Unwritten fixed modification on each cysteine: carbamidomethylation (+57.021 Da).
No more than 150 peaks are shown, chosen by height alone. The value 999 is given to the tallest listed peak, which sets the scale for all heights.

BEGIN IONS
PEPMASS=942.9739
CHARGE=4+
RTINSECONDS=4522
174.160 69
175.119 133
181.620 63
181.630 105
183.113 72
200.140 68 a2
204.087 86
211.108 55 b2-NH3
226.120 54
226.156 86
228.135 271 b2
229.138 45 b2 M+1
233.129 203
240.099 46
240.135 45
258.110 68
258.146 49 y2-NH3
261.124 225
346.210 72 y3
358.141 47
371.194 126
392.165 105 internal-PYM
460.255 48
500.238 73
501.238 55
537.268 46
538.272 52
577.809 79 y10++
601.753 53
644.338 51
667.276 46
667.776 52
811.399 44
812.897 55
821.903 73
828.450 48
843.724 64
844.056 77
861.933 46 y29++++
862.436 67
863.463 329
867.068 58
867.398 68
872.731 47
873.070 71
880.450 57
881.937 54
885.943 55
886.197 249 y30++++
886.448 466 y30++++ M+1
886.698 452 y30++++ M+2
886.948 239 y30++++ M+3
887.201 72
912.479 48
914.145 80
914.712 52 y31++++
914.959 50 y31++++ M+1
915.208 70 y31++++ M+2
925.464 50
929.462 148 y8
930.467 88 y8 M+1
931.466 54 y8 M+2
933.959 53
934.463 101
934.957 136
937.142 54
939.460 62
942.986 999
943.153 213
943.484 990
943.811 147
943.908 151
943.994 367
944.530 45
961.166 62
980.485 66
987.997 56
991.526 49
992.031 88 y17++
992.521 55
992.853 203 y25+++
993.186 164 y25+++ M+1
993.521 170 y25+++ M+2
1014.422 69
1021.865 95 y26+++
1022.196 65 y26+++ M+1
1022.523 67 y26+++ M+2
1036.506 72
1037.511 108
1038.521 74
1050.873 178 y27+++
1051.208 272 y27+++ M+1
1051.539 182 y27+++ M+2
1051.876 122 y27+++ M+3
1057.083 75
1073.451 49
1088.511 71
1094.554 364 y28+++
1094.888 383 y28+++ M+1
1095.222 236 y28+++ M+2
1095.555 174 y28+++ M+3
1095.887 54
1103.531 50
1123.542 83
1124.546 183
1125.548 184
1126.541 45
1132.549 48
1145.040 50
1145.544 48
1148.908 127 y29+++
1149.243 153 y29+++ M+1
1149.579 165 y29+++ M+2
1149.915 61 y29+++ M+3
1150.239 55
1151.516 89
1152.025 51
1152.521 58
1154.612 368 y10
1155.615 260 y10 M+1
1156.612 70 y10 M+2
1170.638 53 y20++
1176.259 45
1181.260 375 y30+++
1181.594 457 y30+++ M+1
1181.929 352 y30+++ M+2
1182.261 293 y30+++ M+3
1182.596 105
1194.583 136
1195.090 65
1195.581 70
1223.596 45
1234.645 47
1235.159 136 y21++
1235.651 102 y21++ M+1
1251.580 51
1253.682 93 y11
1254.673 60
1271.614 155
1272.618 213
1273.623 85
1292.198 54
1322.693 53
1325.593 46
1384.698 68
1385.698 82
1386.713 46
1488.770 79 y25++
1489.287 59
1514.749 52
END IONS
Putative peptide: INPYMSSPCHIEMILTEKEQ(+0.98)IVPKPEEEVAQK
Probability correct: 0.80
Not ruled out: none close
Precursor neutral mass: 3767.866 Da

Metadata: Source species: Cricetulus griseus. A non-antibody-producing CHO-K1GS cell line was grown in shake flasks to compare the proteome of exponential and stationary growth phases. Cells were harvested at 96 h (exponential, n = 4 flasks) and at 168 h (stationary, n = 4 flasks) after seeding. Sample conditions: strain: CHO-K1GS (non-antibody producing); material: cell pellet; medium: CD FortiCHO with 4 mM L-glutamine; treatment: cycloheximide before harvest; dose: 100 µg/ml for 5 min; time: 96 h (exponential phase). For digestion, trypsin was used. The measurements used Orbitrap Eclipse as the mass spectrometer and HCD for fragmentation.